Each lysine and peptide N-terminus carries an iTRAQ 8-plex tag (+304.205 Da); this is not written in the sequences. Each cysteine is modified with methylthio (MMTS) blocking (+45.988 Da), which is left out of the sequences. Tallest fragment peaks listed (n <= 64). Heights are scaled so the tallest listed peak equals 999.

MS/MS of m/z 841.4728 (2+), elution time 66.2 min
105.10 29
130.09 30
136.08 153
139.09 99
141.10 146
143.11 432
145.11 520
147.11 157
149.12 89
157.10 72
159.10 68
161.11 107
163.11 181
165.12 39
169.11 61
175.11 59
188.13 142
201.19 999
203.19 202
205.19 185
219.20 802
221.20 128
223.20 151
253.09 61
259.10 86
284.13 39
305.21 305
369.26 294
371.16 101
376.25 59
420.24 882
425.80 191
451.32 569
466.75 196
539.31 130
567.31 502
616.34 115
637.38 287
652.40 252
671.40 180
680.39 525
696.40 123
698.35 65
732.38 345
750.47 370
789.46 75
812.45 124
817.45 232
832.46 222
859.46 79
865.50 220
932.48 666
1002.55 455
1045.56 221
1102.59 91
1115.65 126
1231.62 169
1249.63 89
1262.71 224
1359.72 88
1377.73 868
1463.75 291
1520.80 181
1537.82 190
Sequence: DFIHDIGEK
Confidence: near certain, 99%
Modifications: only the fixed ones
Calculated mass: 1680.9296 Da
Precursor error: +0.8 ppm
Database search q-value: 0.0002
Neutral mass: 1680.931 Da
Labelled peaks:
y1	451.32
y3	637.38
y4	750.47
y5	865.50
y6	1002.55
y7	1115.65
y8	1262.71
b1	420.24
b2	567.31
b3	680.39
b4	817.45
b5	932.48
b5^2	466.75
b6	1045.56
b7	1102.59
b8	1231.62
a2	539.31
a3	652.40
a4	789.46
precursor-18^2	832.46
internal-HD	253.09
cleaved tag	305.21

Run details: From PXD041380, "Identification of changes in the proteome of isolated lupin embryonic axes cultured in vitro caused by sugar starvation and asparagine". Species listed for the study: Lupinus albus and Lupinus mutabilis. Axes ground in liquid nitrogen, Tris buffer extraction, TCA/acetone precipitation, FASP digestion, iTRAQ 8plex labelling, pooled, high-pH reversed-phase fractionation (25 fractions), LC-MS/MS on Q Exactive. Digest: trypsin. Mass spectrometer: Q Exactive.